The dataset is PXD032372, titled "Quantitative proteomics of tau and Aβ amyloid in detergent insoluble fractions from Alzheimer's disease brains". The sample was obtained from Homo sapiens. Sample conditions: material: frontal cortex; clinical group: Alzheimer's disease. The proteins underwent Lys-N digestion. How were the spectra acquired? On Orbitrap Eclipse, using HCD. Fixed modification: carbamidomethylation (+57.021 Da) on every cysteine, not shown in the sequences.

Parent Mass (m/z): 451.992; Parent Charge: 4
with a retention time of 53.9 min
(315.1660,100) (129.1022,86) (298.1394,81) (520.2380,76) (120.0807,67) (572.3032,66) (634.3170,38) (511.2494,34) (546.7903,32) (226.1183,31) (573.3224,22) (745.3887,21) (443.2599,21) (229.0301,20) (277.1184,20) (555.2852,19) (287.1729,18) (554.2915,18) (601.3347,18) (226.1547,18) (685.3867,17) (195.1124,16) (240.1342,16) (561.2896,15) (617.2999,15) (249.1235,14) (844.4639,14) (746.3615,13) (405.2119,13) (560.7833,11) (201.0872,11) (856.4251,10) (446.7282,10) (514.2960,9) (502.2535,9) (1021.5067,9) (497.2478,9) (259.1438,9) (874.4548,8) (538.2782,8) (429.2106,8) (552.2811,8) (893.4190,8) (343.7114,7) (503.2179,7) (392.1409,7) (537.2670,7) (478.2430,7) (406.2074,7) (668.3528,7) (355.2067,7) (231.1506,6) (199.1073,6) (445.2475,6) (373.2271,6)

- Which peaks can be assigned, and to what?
  120.0807 -> imm(F), 201.0872 -> y2-NH3, 226.1183 -> internal PQ, 226.1547 -> internal PK, 249.1235 -> internal FE-CO, 259.1438 -> b2-NH3, 277.1184 -> internal FE, 298.1394 -> y3-NH3, 315.1660 -> y3, 405.2119 -> b3, 443.2599 -> y4, 446.7282 -> b7^2, 502.2535 -> b8-H2O^2, 503.2179 -> b4-NH3, 511.2494 -> b8^2, 520.2380 -> b4, 552.2811 -> b9-NH3^2, 554.2915 -> y5-H2O, 555.2852 -> y5-NH3, 560.7833 -> b9^2, 561.2896 -> b9^2 M+1, 572.3032 -> y5, 601.3347 -> internal PKFEV, 617.2999 -> b5, 668.3528 -> y6-NH3, 685.3867 -> y6, 745.3887 -> b6, 874.4548 -> b7-H2O, 1021.5067 -> b8

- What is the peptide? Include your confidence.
    KFEDPKFEVIEKPQA | 99%

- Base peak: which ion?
  At m/z 315.1660 the ion is y3, which denotes the last 3 residues (PQA), charge 1+.